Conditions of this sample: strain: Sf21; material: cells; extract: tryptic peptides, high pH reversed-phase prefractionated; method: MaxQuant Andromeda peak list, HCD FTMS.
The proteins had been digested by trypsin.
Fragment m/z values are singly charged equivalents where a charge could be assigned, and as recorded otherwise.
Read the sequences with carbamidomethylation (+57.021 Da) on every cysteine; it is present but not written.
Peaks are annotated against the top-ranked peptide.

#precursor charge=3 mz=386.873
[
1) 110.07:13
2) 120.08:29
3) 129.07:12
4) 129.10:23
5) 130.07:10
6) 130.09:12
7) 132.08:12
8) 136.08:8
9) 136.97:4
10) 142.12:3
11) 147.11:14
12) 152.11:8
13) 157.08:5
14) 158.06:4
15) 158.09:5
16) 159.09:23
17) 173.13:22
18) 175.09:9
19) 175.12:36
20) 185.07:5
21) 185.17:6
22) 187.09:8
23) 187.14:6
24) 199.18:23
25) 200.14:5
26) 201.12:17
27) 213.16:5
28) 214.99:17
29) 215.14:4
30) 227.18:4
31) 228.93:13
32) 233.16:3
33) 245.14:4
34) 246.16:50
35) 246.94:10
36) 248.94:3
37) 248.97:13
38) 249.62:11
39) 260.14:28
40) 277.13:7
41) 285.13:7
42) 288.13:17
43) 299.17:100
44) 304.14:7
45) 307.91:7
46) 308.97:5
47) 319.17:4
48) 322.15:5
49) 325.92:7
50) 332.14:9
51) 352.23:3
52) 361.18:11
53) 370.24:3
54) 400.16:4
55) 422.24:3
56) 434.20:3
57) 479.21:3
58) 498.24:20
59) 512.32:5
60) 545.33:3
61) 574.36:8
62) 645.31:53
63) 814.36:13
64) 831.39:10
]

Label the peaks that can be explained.
imm H = 110.07; imm F = 120.08; y1-NH3 = 158.09; imm W = 159.09; y1 = 175.12; a2 = 199.18; b2 = 227.18; y2 = 246.16; y4^2 = 249.62; y3 = 361.18; int FHD = 400.16; y4 = 498.24; y5 = 645.31; y6-NH3 = 814.36; y6 = 831.39

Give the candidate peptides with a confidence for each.
LLTWFHDAR, 0.99

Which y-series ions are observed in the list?
y1, y2, y3, y4, y5 and y6.

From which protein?
Aurora kinase (LOC118278036, A0A9R0DH09, Spodoptera frugiperda), residues 94 to 102 (other genes whose proteins hold it: 1).